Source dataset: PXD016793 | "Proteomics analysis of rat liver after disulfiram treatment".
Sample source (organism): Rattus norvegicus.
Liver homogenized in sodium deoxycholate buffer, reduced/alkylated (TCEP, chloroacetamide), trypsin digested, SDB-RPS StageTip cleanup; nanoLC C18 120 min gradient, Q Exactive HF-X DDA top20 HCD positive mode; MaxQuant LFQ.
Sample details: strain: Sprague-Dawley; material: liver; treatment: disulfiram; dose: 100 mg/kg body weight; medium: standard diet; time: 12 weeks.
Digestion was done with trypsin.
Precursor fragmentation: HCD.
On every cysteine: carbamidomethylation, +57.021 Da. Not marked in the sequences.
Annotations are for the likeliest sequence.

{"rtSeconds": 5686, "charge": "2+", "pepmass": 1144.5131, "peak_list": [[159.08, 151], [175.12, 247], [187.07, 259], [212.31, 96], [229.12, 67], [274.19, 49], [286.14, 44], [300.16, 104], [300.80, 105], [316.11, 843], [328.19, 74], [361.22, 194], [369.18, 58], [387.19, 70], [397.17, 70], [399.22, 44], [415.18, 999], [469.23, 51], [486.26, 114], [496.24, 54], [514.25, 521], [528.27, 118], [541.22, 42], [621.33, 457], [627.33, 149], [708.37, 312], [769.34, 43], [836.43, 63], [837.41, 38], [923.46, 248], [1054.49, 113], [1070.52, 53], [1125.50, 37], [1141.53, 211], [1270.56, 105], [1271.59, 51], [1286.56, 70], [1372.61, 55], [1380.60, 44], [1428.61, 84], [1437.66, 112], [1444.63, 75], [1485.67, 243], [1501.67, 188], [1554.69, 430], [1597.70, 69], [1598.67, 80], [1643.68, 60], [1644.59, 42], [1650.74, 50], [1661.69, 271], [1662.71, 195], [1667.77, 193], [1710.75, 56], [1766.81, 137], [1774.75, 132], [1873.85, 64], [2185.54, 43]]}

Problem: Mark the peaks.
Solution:
| m/z | ion |
|---|---|
| 415.18 | b4 |
| 316.11 | b3 |
| 514.25 | b5 |
| 621.33 | y5 |
| 708.37 | y6 |
| 1661.69 | y15 |
| 187.07 | b2 |
| 923.46 | y8 |
| 175.12 | y1 |
| 361.22 | y3 |
| 1501.67 | y14 |
| 159.08 | a2 |
| 627.33 | b6 |
| 486.26 | a5 |
| 1437.66 | y14-CH4SO |
| 300.16 | internal-AEV |
| 1444.63 | y13 |
| 328.19 | internal-EVV |
| 387.19 | a4 |
| 1286.56 | y11 |
| 397.17 | b4-H2O |
| 1597.70 | y15-CH4SO |
| 229.12 | internal-EV |
| 1873.85 | y17 |
| 836.43 | y7 |
| 1643.68 | y15-H2O |
| 496.24 | b5-H2O |
| 274.19 | y2 |
| 399.22 | internal-AEVV |

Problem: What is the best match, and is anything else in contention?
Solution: DAEVVLCGGTESM(+15.99)SQSPYSVR, probability 99%

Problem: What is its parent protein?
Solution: 3-ketoacyl-CoA thiolase, mitochondrial (Acaa2, P13437), residues 110 to 130.